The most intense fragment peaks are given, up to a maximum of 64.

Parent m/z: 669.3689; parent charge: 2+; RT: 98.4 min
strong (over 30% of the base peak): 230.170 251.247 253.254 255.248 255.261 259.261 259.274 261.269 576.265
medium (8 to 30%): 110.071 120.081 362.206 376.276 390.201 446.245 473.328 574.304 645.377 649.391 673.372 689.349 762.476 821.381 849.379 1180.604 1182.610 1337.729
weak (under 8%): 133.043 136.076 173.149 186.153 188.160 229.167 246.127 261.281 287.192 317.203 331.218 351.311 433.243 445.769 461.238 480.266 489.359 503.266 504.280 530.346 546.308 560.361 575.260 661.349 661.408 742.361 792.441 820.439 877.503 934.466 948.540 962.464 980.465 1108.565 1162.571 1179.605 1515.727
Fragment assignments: 133.043 is immonium C(cam) | 230.170 is tag ion | 362.206 is a1 | 376.276 is y1 | 390.201 is b1 | 433.243 is a2 | 461.238 is b2 | 489.359 is y2 | 576.265 is b3 | 649.391 is y3 | 661.349 is a4 | 689.349 is b4 | 762.476 is y4 | 821.381 is a5 | 849.379 is b5 | 877.503 is y5 | 934.466 is a6 | 948.540 is y6 | 962.464 is b6 | 1337.729 is p
Likeliest peptide: [+229.1629]-C[+57.0215]ADLC[+57.0215]LK[+229.1629]
Assignment confidence: 0.99
Molecular formula: C51[13C]8H102N12[15N]2O16S2 | Calculated monoisotopic mass: 1336.7249 Da | Mass error: -1.2 ppm | Explained intensity: 27% | Backbone bonds with an ion: 6 of 6 | Order not shown by the fragments: none

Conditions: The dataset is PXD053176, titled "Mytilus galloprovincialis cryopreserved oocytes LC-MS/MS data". Sample source (organism): Mytilus galloprovincialis. Sample conditions: material: oocytes; multiplexed conditions: seawater control, DMSO 1.5 M, ethylene glycol 1.5 M, each cryoprotectant with flash freezing or monitored slow freezing; fraction: 5. The proteins were cleaved with trypsin. The peptides were measured on LTQ Orbitrap Elite.